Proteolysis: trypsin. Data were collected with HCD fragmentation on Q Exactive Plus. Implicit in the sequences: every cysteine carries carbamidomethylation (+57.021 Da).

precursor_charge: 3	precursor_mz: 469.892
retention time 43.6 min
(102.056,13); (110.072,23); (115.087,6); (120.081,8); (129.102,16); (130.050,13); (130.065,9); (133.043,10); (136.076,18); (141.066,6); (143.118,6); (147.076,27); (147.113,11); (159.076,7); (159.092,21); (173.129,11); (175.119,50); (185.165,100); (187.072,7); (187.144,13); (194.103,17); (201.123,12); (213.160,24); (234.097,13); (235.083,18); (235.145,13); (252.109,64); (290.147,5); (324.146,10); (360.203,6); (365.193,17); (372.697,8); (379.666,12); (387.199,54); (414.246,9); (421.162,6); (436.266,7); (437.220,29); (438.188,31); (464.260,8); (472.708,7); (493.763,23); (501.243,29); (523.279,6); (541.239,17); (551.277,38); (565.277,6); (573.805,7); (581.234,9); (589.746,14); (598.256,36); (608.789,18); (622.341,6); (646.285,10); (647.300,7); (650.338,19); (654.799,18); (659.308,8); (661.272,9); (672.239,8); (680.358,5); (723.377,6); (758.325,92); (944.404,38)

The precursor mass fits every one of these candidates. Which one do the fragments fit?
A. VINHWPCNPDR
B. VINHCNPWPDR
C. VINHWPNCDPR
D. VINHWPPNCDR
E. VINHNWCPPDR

Choice A (VINHWPCNPDR). b and y ion matches: 16 for A, 11 for B, 14 for C, 13 for D and 11 for E.

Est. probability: 0.99
What each peak is: 185.165: a2 | 758.325: y6 | 252.109: internal NH | 387.199: y3 | 175.119: y1 | 944.404: y7 | 551.277: internal INHW | 598.256: y9 2+ | 438.188: internal NHW | 501.243: y4 | 213.160: b2 | 110.072: imm. H | 159.092: imm. W | 650.338: b5 | 654.799: y10 2+ | 194.103: y3 2+ | 365.193: b6-H2O 2+ | 541.239: y8 2+ | 589.746: y9-NH3 2+ | 379.666: y6 2+ | 646.285: y10-NH3 2+ | 324.146: internal HW | 133.043: imm. C(cam) | 661.272: y5 | 581.234: internal HWPC | 464.260: b4 | 472.708: y7 2+ | 436.266: a4 | 290.147: y2